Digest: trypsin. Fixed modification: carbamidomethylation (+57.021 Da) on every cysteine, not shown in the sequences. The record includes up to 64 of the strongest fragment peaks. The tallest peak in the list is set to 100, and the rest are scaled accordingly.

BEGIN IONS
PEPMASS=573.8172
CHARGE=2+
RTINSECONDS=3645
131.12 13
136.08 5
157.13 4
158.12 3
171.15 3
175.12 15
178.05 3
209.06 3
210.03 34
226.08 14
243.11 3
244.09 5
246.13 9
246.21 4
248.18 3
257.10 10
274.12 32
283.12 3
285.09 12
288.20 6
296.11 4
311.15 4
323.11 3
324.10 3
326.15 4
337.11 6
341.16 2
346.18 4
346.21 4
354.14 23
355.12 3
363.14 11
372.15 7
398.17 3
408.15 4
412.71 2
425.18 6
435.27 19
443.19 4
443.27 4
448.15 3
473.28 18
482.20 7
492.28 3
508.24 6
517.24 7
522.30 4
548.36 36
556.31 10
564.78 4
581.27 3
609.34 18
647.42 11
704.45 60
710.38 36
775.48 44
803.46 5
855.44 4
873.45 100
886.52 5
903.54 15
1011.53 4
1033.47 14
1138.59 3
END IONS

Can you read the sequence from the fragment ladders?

The precursor's neutral mass is 1145.620 Da, given m/z 573.8172 and charge 2+.

The y ladder begins at 19.018 (water plus a proton) and is read from the C-terminus:
y1 175.12: +156.10 = R
y2 288.20: +113.08 = L/I
y3 435.27: +147.07 = F
y4 548.36: +113.09 = L/I
y5 647.42: +99.06 = V
y6 704.45: +57.03 = G
y7 775.48: +71.03 = A
y8 903.54: +128.06 = Q
How far from the last y ion to MH+? 243.09 = maybe D + Q, or E + N, or G + W; order not shown

Reading from the N-terminal end, the b series starts at a proton (1.007):
b2 244.09: +243.08 = maybe D + Q, or E + N, or G + W; order not shown
b3 372.15: +128.06 = Q
b4 443.19: +71.04 = A

These singly charged ions give only part of the sequence: [243.08]QAGVLFLR. Any L could be I.

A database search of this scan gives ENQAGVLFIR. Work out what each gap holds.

243.08 Da is EN, whose residues add up to 243.086.
Peptide mass: 1145.619 Da (calculated).

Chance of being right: 99%
Peak identities:
* 175.12 = y1
* 226.08 = b2-18
* 244.09 = b2
* 288.20 = y2
* 354.14 = b3-18
* 355.12 = b3-17
* 372.15 = b3
* 425.18 = b4-18
* 435.27 = y3
* 443.19 = b4
* 482.20 = b5-18
* 548.36 = y4
* 581.27 = b6-18
* 647.42 = y5
* 704.45 = y6
* 775.48 = y7
* 886.52 = y8-17
* 903.54 = y8
Probable second peptide in the scan: LCYTSSIFR (2+, m/z 573.78): b2 274.12, y4 522.30, y5 609.34, y6 710.38, y7 873.45, y8 1033.47